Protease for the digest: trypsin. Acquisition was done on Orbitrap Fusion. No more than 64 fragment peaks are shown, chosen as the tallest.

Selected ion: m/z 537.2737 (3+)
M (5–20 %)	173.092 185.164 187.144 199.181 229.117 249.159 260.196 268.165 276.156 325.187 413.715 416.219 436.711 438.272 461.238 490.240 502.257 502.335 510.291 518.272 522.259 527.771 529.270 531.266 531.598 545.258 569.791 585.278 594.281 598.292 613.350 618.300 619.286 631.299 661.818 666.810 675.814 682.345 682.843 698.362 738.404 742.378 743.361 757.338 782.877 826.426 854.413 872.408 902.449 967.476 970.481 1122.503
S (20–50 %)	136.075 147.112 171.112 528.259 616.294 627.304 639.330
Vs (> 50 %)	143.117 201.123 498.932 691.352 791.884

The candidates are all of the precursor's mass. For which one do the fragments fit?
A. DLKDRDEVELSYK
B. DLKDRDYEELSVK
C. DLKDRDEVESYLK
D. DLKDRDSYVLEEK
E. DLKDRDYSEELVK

Answer: C
Count of matched b and y ions: 11 for A, 6 for B, 14 for C, 8 for D and 7 for E.

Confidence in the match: 0.99
Annotation:
ion	m/z
y1	147.112
y2	260.196
y4	510.291
y5	639.330
y6	738.404
y9 2+	569.791
y10 2+	627.304
y11 2+	691.352
y11 3+	461.238
y12 3+	498.932
b2	229.117
b6	743.361
b7	872.408
b7 2+	436.711
b10 2+	594.281
b11 2+	675.814
y10-H2O 2+	618.300
y11-H2O 2+	682.345
y11-NH3 2+	682.843
b10-H2O 2+	585.278
b11-H2O 2+	666.810
a2	201.123
parent-H2O 3+	531.266
parent-NH3 3+	531.598
Imm-Y	136.075